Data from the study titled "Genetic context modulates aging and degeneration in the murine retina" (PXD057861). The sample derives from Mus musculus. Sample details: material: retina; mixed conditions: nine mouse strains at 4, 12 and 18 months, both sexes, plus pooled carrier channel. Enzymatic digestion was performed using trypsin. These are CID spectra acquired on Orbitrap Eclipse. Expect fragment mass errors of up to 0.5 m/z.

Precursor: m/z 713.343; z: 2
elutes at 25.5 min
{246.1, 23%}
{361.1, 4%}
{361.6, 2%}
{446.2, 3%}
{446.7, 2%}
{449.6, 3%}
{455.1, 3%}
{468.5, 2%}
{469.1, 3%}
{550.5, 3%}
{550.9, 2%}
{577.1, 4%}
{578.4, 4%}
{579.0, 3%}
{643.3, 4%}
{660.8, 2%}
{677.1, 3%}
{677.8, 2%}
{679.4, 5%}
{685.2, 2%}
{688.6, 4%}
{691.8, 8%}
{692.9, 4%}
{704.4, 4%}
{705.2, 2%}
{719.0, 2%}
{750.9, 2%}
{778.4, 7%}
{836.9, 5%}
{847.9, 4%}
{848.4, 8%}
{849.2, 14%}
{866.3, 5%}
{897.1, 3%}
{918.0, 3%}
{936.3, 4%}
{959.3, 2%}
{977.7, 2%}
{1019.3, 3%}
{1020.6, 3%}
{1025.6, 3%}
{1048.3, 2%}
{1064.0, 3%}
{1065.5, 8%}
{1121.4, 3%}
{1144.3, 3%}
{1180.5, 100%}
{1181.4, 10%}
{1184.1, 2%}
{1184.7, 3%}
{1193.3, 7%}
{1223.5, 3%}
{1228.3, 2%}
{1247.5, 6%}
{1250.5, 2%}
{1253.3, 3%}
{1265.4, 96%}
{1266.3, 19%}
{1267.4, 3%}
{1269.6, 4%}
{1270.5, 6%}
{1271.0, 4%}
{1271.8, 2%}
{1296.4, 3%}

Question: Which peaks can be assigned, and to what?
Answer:
y2: 246.1
y3: 361.1
y5: 577.1
y8: 848.4
b3: 578.4
b5: 778.4
b6: 849.2
b7: 936.3
b8: 1065.5
b9: 1180.5
y9-H2O: 959.3
a4: 679.4
a10: 1223.5
precursor-H2O++: 704.4
b9 isotope: 1181.4

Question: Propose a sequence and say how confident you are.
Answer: (tmtpro)-GSEEAASEDAR (near certain)

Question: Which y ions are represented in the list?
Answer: y2, y3, y5 and y8.

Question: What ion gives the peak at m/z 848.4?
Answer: For m/z 848.4, the assignment is y8: the last 8 residues (EAASEDAR), charge 1+.

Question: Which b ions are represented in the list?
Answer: b3, b5, b6, b7, b8 and b9.